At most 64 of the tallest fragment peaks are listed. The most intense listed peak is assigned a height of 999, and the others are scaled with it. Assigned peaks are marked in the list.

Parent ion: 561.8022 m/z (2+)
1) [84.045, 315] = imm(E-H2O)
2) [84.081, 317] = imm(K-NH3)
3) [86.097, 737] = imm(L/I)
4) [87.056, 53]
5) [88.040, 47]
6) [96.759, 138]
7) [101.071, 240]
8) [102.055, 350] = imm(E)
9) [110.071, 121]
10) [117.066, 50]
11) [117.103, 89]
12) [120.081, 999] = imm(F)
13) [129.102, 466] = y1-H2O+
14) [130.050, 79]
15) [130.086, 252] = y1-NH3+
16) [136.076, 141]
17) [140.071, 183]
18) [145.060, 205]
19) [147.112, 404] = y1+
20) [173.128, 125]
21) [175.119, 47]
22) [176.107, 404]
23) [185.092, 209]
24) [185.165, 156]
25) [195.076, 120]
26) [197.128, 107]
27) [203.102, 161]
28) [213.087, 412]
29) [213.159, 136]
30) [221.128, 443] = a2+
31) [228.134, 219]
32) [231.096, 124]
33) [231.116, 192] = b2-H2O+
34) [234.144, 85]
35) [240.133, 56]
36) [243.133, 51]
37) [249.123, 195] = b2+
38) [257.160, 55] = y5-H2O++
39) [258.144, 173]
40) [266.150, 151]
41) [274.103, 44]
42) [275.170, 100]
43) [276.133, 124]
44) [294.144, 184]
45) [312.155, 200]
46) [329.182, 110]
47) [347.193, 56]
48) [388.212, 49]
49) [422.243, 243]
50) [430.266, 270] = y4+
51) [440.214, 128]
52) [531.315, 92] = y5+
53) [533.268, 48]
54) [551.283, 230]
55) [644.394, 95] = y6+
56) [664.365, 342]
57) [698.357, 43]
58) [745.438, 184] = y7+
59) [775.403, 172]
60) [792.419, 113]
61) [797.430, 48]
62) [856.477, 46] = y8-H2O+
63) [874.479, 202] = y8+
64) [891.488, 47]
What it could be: {"FTETLTPSVK": 0.90}
Formula: C51H83N11O17; Theoretical neutral mass: 1121.5968 Da; Intensity explained: 47%; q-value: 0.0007; Precursor neutral mass: 1121.590 Da
Likely interfering peptide: ETVQIEFQK, charge 2, m/z 561.30; its peaks: 231.096 (b2+) | 275.170 (y2+) | 551.283 (y4+) | 664.365 (y5+) | 792.419 (y6+) | 891.488 (y7+)

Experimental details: Sample: Trichoplax sp. H2. The proteins underwent trypsin digestion. The instrument was Q Exactive, and the fragmentation method was HCD.